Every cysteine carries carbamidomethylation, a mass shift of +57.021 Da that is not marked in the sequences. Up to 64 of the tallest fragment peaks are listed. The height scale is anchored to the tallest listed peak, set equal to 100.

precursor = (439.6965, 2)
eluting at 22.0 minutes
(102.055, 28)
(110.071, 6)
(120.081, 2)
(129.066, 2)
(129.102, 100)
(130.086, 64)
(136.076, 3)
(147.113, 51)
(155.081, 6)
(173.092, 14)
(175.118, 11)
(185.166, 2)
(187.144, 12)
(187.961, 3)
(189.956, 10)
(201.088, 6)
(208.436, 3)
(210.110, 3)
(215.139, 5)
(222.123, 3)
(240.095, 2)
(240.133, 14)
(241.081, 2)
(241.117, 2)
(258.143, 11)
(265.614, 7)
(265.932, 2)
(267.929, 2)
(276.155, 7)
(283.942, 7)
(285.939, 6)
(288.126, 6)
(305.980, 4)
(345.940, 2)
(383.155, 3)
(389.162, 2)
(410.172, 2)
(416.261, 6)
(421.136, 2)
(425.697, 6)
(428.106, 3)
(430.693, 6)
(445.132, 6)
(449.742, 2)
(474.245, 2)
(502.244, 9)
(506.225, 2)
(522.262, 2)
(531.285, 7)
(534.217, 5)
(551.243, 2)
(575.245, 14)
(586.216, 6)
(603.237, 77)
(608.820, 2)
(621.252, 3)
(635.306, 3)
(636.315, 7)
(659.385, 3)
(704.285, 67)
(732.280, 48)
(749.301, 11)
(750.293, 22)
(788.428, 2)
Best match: KEDTDDR, 0.80
Observed mass: 877.378 Da
Annotated peaks: 102.055: imm. E; 175.118: y1; 240.133: b2-H2O; 241.117: b2-NH3; 258.143: b2; 430.693: p-H2O^2; 506.225: y4; 603.237: y5-H2O; 621.252: y5; 704.285: b6; 732.280: y6-H2O; 750.293: y6

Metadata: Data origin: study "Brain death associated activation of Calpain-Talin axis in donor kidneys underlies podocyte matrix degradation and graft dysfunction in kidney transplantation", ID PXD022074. Sample from Homo sapiens. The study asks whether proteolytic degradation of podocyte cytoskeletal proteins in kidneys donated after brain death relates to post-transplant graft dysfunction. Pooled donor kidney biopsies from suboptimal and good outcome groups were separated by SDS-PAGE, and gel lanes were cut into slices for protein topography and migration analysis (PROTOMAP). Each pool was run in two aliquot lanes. Sample details: run type: fraction series; material: kidney cortex biopsy, pooled; fraction: gel slice 11. Proteins were proteolysed with trypsin. MS instrument: Q Exactive HF.